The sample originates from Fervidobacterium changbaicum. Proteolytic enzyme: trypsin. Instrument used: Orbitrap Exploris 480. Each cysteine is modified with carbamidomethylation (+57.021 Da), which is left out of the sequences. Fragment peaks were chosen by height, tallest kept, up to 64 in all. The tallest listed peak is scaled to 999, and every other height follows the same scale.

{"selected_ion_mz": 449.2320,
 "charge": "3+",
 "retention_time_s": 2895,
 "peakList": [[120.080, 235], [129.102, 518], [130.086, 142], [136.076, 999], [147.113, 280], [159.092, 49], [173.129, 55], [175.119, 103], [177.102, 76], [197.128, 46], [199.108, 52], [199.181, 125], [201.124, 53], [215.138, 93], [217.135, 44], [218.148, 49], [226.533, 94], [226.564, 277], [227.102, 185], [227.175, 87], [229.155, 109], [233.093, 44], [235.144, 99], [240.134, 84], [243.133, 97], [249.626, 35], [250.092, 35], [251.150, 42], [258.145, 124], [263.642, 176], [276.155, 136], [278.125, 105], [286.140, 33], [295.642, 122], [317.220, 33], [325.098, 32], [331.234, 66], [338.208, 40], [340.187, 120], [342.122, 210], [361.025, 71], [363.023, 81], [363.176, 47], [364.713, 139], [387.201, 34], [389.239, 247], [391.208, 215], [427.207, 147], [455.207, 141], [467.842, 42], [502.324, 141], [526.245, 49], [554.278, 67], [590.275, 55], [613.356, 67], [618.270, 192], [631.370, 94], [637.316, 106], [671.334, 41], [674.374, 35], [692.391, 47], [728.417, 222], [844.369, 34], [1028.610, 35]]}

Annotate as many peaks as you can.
{"y1-H2O": 129.102, "y1-NH3": 130.086, "Y immonium": 136.076, "y1": 147.113, "int(PE-CO)": 199.108, "int(IL-CO)": 199.181, "int(EI-CO)": 215.138, "int(PE)": 227.102, "int(IL)": 227.175, "int(EI)": 243.133, "int(HI)": 251.150, "y2-H2O": 258.145, "y2": 276.155, "b3-CH4SO": 278.125, "int(PEI)": 340.187, "b3": 342.122, "y6++": 364.713, "y3": 389.239, "b4-CH4SO": 391.208, "b4": 455.207, "y4": 502.324, "a5": 590.275, "y5-H2O": 613.356, "b5": 618.270, "y5": 631.370, "y6": 728.417, "b7": 844.369}

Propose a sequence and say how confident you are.
M[Oxidation]GHIYPEILEK
Reliability: 0.99

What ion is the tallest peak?
m/z 136.076, ion Y immonium, the immonium ion of tyrosine.

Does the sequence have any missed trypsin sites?
None.